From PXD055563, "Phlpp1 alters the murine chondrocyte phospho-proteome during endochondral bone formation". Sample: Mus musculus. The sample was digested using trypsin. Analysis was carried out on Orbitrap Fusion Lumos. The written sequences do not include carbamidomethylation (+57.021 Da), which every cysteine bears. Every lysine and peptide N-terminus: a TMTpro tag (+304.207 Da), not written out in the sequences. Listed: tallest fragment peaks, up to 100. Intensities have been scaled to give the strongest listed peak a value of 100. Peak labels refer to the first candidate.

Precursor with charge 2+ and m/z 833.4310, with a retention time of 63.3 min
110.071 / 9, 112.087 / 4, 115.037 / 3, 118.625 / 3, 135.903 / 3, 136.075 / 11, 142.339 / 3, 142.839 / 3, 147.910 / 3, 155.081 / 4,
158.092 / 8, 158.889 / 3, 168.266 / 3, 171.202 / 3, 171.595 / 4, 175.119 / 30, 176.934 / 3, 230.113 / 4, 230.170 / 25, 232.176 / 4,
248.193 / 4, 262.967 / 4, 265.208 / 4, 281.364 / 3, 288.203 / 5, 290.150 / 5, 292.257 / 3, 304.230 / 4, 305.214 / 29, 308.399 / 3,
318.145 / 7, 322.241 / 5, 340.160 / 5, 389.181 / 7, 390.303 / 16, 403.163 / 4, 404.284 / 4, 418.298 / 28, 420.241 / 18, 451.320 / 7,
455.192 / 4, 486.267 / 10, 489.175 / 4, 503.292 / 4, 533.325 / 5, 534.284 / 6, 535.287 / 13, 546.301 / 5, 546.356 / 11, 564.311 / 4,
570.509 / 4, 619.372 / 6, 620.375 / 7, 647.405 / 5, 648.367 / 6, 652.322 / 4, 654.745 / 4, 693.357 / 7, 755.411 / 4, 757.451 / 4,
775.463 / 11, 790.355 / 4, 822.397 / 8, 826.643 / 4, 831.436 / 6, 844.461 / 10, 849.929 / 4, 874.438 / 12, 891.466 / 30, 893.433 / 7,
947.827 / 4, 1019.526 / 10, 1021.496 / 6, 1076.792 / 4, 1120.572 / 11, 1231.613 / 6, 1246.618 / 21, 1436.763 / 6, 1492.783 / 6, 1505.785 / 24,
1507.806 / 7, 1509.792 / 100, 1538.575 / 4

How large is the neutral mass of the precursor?
Mass (neutral) 1664.847 Da, computed as (m/z − 1.00728) × 2.

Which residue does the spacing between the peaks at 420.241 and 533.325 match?
The residue mass of leucine or isoleucine (L/I) is 113.084, which matches the gap of 113.084.

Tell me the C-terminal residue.
That is arginine (R).

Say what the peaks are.
y1 +R 175.119, y5 546.301, y8 +AQV 844.461, y11 +ICE 1246.618, b1 +D 420.241, b2 +I 533.325, b3 +C 693.357, b4 +E 822.397, b5 +A 893.433, b6 +Q 1021.496, y1-NH3 158.092, y7-H2O 755.411, imm R-NH3 112.087, whole tag 305.214

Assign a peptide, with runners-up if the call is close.
1. DICEAQVNSLGR: near certain

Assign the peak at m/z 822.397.
The ion observed at m/z 822.397 is b4. It represents the first 4 residues (DICE), charge 1+.